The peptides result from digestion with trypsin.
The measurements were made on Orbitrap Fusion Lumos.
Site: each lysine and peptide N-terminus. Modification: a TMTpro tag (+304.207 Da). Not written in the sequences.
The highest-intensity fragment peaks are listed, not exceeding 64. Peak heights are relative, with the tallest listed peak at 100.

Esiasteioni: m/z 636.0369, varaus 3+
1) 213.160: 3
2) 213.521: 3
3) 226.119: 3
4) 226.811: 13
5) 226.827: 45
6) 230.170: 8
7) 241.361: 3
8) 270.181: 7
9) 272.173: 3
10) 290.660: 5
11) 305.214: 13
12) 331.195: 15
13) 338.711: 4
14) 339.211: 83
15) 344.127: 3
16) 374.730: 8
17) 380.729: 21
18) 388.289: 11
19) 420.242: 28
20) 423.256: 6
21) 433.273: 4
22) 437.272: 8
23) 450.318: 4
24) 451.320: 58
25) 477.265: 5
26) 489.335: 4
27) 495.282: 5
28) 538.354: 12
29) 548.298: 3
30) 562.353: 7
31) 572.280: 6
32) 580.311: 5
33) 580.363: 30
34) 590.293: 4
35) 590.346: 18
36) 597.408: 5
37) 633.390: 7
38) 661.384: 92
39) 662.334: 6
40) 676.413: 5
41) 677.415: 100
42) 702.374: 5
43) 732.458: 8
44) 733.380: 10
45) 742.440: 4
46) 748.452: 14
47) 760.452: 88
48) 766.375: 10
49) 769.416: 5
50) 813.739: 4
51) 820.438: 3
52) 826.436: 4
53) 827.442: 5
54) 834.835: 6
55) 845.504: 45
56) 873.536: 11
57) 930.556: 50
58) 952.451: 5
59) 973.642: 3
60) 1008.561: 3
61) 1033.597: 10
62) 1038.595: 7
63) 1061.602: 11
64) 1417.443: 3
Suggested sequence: N(+0.98)GLAVLGMPAPEK
Probability: 99%
Chemical formula: C73[13C]14H146N16[15N]4O24S
Error: -0.1 ppm
Measured neutral mass: 1905.089 Da
Fragment matches: {"internal VL": 213.16, "internal VLG": 270.18, "tag ion": 305.21, "y3 2+": 339.21, "y4 2+": 374.73, "b1": 420.24, "y5 2+": 423.26, "y1": 451.32, "b2": 477.27, "a3": 562.35, "y2": 580.36, "b3": 590.35, "a4": 633.39, "b4": 661.38, "y3": 677.42, "a5": 732.46, "b5-H2O": 742.44, "y4": 748.45, "b5": 760.45, "y5": 845.50, "b6": 873.54, "b7": 930.56, "a8": 1033.60, "b8": 1061.60}